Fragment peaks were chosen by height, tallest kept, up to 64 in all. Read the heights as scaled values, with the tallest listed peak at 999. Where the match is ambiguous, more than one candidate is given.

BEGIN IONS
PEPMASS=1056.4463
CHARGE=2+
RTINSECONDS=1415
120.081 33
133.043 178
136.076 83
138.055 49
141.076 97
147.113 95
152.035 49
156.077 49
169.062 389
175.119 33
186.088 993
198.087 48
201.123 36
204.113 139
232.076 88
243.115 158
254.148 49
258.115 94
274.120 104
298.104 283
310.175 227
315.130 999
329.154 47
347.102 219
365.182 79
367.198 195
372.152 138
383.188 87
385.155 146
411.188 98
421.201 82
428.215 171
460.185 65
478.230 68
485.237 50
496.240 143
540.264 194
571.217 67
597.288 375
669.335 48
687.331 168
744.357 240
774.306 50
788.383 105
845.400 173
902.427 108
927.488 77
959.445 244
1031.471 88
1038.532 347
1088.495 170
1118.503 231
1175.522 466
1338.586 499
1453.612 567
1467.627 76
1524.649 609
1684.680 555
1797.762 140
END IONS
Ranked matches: {"GQELC[+57.0215]ADYSENTFTE[+57.0215]YK": 0.70}
Neutral mass: 2110.878 Da
Peak assignments: 120.08 imm F; 133.04 imm C(cam); 136.08 imm Y; 147.11 y1; 169.06 b2-NH3; 186.09 b2; 232.08 internal C[+57.0215]A; 274.12 internal LC[+57.0215]; 298.10 b3-NH3; 310.18 y2; 315.13 b3; 347.10 internal C[+57.0215]AD; 411.19 b4-NH3; 428.22 b4; 460.19 internal LC[+57.0215]AD; 478.23 y3-H2O; 496.24 y3; 571.22 b5-NH3; 597.29 y4; 744.36 y5; 774.31 b7; 845.40 y6; 959.45 y7; 1088.50 y8; 1175.52 y9; 1338.59 y10; 1453.61 y11; 1524.65 y12; 1684.68 y13; 1797.76 y14

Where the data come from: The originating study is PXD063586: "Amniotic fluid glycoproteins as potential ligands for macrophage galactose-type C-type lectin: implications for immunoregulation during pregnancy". Taxonomy: Homo sapiens. The study tests whether human amniotic fluid glycoproteins bind the macrophage galactose-type C-type lectin (MGL, CLEC10A), a possible immunoregulatory route during pregnancy. Amniotic fluid proteins were isolated by MGL pull-down and by the GalNAc-binding lectins WFL and VVL, and identified by LC-MS/MS. MGL-isolated proteins were also separated by gel into fractions. Conditions of this sample: material: amniotic fluid. Cleavage enzyme: trypsin. The instrument was Orbitrap Exploris 480.